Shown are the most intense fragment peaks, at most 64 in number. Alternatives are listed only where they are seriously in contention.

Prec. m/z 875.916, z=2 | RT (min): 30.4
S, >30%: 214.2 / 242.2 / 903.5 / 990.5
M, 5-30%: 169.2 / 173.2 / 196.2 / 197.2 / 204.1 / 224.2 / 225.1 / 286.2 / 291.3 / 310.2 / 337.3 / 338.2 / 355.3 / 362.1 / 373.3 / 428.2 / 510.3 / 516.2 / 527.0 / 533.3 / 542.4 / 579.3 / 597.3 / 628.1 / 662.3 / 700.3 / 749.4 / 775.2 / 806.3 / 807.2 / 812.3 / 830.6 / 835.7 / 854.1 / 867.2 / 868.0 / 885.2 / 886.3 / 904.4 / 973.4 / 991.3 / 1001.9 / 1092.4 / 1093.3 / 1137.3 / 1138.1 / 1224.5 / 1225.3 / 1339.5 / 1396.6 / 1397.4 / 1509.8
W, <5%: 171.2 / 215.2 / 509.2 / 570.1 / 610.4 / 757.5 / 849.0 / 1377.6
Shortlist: {"QILGDSFSPGSEGNASGK": "99%"}
Modified residues: none
Share of listed intensity explained: 70%
Bonds covered: 14 of 17
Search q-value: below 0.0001
Protein match: Microtubule-associated protein 9 (MAP9, Q49MG5)
Taxon: Homo sapiens
Ions assigned: 204.1 is y2 | 214.2 is a2 | 224.2 is b2-H2O | 242.2 is b2 | 291.3 is y3 | 337.3 is b3-H2O | 338.2 is b3-NH3 | 355.3 is b3 | 362.1 is y4 | 509.2 is b5-H2O | 510.3 is b5-NH3 | 516.2 is y6-NH3 | 533.3 is y6 | 597.3 is b6-NH3 | 662.3 is y7 | 749.4 is y8 | 806.3 is y9 | 807.2 is y9 13C | 867.2 is precursor-H2O^2+ | 886.3 is y10-NH3 | 903.5 is y10 | 904.4 is y10 13C | 973.4 is y11-NH3 | 990.5 is y11 | 991.3 is y11 13C | 1137.3 is y12 | 1224.5 is y13 | 1339.5 is y14 | 1396.6 is y15 | 1397.4 is y15 13C | 1509.8 is y16

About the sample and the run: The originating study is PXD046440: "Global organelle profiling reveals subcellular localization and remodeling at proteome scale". Species in the dataset: Homo sapiens and Human coronavirus OC43. Conditions of this sample: strain: HEK293; material: cells. The protease here was trypsin. Fragmentation was carried out by HCD, with Orbitrap Fusion Lumos as the instrument. Fragments were measured at unit resolution, so match them within 0.5 m/z.